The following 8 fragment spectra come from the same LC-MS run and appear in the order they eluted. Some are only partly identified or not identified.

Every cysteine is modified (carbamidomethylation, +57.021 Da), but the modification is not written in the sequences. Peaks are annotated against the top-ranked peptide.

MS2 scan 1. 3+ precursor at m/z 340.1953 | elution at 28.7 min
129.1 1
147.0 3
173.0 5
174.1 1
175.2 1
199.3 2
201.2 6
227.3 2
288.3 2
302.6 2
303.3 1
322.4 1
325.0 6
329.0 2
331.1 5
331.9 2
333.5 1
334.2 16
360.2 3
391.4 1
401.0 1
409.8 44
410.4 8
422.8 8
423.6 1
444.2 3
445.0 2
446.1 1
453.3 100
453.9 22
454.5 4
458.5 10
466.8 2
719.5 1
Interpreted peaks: 147.0 -> y1 +K, 360.2 -> y6(2+), 409.8 -> y7(2+) +V, 453.3 -> y8(2+) +S, 201.2 -> b2 +IS, 444.2 -> y8-18(2+), 173.0 -> a2, 334.2 -> precursor-18(3+)
Sequence: ISVDKETVK
Assignment confidence: high
Alternatives: none close
Source protein: Ig-like domain-containing protein (GIV14, Q5GAK2); Organism: Grouper iridovirus; Neutral mass: 1017.564 Da

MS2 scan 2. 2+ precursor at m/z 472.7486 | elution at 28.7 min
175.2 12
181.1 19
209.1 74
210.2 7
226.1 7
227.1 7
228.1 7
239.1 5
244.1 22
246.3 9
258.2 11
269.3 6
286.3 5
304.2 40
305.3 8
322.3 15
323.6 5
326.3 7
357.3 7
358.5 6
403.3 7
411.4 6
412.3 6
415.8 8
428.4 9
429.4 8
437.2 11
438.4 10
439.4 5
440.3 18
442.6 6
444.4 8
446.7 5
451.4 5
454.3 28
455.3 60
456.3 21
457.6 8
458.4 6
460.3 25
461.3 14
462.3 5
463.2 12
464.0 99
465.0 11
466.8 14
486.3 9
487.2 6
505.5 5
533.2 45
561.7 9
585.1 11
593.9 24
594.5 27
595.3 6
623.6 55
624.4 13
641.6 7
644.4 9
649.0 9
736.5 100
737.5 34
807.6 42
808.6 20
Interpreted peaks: 175.2 -> y1 +R, 304.2 -> y2 +E, 403.3 -> y3 +V, 460.3 -> y4 +G, 736.5 -> y6 +LY, 807.6 -> y7 +A, 209.1 -> b2 +HA, 322.3 -> b3 +L, 286.3 -> y2-18, 464.0 -> precursor-18(2+), 737.5 -> y6 13C, 808.6 -> y7 13C
Sequence: HALYGVER
Assignment confidence: high
Alternatives: none close
Source protein: SAP domain-containing protein (GIV09, Q5GAK7); Organism: Grouper iridovirus; Neutral mass: 943.483 Da

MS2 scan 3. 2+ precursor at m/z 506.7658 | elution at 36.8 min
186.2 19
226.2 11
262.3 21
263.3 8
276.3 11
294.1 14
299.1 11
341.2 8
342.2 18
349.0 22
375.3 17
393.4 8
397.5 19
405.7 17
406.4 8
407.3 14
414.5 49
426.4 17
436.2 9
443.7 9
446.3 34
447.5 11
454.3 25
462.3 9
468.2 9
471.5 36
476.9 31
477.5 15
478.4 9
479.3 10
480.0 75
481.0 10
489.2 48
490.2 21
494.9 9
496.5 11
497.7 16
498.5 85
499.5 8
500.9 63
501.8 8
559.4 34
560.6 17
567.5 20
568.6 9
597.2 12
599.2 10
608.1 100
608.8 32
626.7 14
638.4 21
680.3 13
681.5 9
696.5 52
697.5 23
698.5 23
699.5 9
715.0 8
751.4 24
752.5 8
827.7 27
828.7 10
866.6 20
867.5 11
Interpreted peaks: 262.3 -> y2 +DK, 375.3 -> y3 +I, 446.3 -> y4 +A, 559.4 -> y5 +L, 696.5 -> y6 +H, 349.0 -> y6(2+), 827.7 -> y7 +M, 414.5 -> y7(2+), 471.5 -> y8(2+) +N, 186.2 -> b2 +AN, 454.3 -> b4 +MH, 567.5 -> b5 +L, 638.4 -> b6 +A, 751.4 -> b7 +I, 866.6 -> b8 +D, 299.1 -> b3-18, 436.2 -> b4-18, 497.7 -> precursor-18(2+), 568.6 -> b5 13C, 697.5 -> y6 13C, 752.5 -> b7 13C, 828.7 -> y7 13C, 867.5 -> b8 13C
Sequence: ANMHLAIDK
Assignment confidence: high
Alternatives: none close
Source protein: Fibroblast growth factor 22 (GIV78, Q5GAD8); Organism: Grouper iridovirus; Neutral mass: 1011.517 Da

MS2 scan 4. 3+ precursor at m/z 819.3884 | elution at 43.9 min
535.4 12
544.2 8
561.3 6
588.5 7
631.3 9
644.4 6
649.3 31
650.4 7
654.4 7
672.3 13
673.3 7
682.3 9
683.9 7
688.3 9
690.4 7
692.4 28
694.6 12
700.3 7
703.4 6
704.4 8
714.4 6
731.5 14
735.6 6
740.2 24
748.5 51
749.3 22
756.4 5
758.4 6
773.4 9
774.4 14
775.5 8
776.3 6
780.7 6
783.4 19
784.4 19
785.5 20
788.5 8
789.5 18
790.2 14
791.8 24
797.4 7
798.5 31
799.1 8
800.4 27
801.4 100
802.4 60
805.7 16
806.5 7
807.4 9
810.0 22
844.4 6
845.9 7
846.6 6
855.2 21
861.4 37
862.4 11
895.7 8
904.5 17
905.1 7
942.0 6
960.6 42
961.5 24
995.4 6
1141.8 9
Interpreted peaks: 649.3 -> y6, 861.4 -> y8 +IV, 960.6 -> y9 +V, 773.4 -> y15(2+), 654.4 -> b7, 783.4 -> b8 +E, 692.4 -> b14(2+), 798.5 -> b16(2+) +IV, 855.2 -> b17(2+) +I, 904.5 -> b18(2+) +V, 1141.8 -> b23(2+), 631.3 -> y6-18, 844.4 -> y8-17, 789.5 -> b16-18(2+), 748.5 -> y7 or b15(2+), 650.4 -> y6 13C, 862.4 -> y8 13C
Sequence: GQEGPKGEQGDANDIVIVNSDGTR
Assignment confidence: fairly high
Alternatives: none close
Source protein: Collagen-like protein (GIV21, Q5GAJ5); Organism: Grouper iridovirus; Neutral mass: 2455.143 Da

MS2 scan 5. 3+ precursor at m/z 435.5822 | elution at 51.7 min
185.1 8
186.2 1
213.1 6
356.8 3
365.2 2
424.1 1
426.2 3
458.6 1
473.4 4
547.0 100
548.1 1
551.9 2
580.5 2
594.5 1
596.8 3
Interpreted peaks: 473.4 -> y8(2+), 547.0 -> y9(2+) +F, 596.8 -> y10(2+) +V, 213.1 -> b2 +LV, 185.1 -> a2
Sequence: LVFADRDVITR
Assignment confidence: fairly high
Alternatives: none close
Source protein: Sema domain-containing protein (GIV87, Q5GAC9); Organism: Grouper iridovirus; Neutral mass: 1303.725 Da

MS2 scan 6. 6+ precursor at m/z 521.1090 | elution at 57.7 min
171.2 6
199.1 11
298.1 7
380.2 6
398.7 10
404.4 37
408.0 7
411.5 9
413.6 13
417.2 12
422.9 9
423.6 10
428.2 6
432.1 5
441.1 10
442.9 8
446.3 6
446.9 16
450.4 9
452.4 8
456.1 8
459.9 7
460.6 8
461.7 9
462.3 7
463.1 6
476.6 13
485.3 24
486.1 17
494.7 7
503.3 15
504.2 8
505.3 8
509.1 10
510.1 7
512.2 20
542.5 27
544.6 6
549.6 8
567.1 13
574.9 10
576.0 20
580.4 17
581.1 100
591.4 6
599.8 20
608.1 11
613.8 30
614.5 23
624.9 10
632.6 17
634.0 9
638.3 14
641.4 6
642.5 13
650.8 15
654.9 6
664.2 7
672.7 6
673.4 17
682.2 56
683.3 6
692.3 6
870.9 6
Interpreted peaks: none made
Sequence: unknown
Neutral mass: 3120.610 Da

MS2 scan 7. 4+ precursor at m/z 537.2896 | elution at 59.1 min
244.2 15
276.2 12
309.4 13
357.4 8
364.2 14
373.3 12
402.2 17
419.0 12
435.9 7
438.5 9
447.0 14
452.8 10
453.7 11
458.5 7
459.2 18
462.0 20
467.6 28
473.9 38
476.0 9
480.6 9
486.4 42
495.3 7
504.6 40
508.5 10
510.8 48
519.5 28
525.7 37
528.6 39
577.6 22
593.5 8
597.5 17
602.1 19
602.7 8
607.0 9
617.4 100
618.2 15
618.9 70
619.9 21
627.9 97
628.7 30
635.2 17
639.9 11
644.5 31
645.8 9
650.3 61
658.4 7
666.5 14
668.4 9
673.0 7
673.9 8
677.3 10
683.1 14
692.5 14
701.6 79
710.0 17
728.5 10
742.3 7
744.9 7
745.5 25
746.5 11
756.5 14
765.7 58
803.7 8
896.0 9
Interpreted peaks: 244.2 -> y2 +PK, 357.4 -> y3 +L, 486.4 -> y4 +E, 617.4 -> y5 +M, 309.4 -> y5(2+), 745.5 -> y6 +Q, 650.3 -> y17(3+), 577.6 -> b11(2+), 627.9 -> b12(2+) +T, 701.6 -> b13(2+) +F, 765.7 -> b14(2+) +Q, 510.8 -> b14(3+), 495.3 -> b5-17, 618.9 -> b12-18(2+), 597.5 -> y10(2+) or b16(3+), 618.2 -> y5 13C, 746.5 -> y6 13C
Sequence: VVNKADAVREATFQMELPK
Assignment confidence: high
Alternatives: none close
Source protein: Inter-alpha-trypsin inhibitor heavy chain H4 (ITIH4, Q3T052); Organism: Bos taurus; Neutral mass: 2145.129 Da

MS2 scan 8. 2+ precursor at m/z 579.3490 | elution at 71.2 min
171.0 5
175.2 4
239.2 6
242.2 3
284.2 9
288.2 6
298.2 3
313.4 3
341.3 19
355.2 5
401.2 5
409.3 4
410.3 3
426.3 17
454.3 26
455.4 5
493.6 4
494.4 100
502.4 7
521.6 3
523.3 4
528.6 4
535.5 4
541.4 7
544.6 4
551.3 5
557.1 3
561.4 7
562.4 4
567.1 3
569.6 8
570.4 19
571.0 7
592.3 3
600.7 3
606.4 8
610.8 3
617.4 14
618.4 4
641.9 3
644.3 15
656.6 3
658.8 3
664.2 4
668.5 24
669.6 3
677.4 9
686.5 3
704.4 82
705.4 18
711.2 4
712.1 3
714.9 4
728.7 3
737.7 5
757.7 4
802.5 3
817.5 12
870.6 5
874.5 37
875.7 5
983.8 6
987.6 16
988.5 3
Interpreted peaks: none made
Sequence: no confident match
Neutral mass: 1156.683 Da

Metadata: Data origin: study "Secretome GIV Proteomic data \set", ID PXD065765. Species: Grouper iridovirus. Experimental condition: strain: grouper kidney (GK) cell line; material: culture supernatant (secretome); treatment: Grouper iridovirus infection; dose: MOI 0.1; time: 24 hours post infection; extract: 0.1 µm filtered, 3 kDa concentrated supernatant proteins. The protein sample was treated with trypsin for digestion. Setup: LTQ Orbitrap Velos, CID. Fragment m/z values are accurate only to about 0.5.